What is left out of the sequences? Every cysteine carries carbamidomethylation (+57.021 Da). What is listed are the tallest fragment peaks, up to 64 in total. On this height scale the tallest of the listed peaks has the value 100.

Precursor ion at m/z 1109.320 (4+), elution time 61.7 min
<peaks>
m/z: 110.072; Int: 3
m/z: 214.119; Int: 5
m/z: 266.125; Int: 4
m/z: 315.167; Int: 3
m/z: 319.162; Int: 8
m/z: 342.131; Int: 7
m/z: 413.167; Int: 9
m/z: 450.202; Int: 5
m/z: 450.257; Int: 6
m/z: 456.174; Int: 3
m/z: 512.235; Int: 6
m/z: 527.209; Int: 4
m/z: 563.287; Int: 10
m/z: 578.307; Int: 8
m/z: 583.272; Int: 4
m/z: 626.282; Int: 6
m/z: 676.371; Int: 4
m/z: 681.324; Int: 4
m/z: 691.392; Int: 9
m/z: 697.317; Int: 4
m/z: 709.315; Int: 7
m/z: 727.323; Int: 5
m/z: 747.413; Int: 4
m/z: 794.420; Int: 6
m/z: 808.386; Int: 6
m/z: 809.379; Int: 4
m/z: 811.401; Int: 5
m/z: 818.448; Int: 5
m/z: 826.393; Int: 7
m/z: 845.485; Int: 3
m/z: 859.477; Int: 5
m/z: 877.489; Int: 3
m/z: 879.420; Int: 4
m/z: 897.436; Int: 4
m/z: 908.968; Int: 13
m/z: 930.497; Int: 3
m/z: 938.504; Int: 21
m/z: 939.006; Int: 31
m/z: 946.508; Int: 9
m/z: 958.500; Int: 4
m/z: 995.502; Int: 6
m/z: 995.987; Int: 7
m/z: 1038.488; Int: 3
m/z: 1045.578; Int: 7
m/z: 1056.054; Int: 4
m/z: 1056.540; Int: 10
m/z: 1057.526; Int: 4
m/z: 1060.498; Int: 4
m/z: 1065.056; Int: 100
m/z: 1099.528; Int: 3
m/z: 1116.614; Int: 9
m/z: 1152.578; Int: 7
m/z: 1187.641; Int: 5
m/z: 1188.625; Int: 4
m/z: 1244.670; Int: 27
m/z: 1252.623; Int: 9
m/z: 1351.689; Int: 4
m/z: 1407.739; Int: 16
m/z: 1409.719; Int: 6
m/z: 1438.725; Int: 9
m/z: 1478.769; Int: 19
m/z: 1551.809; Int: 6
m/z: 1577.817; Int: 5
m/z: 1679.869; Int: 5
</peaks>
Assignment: [+42.0106]-KVQRLLQDYFNGRDLNKSINPDEAVAYGAAVQAAILMGDK
Estimated probability: 90%
Also possible: none
Modifications: acetylation on the N-terminus; Chemical formula: C195H313N55O61S; Calculated mass: 4433.2802 Da; Share of listed intensity explained: 33%; Protein match: Heat shock 70 kDa protein 1-like (HSPA1L, P34931); Position in protein: 347-386; Species: Homo sapiens; Precursor neutral mass: 4433.251 Da
Peak annotations:
315.167	int SIN
319.162	y3
342.131	int PDE
413.167	int PDEA
450.202	y4
456.174	int NPDE
512.235	int PDEAV
563.287	y5
583.272	int PDEAVA
676.371	y6
747.413	y7
818.448	y8
946.508	y9
995.502	y20^2
1045.578	y10
1116.614	y11
1152.578	y23^2
1187.641	y12
1244.670	y13
1407.739	y14
1478.769	y15
1577.817	y16

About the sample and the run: Sampled organism(s): Homo sapiens. Ions fragmented via HCD.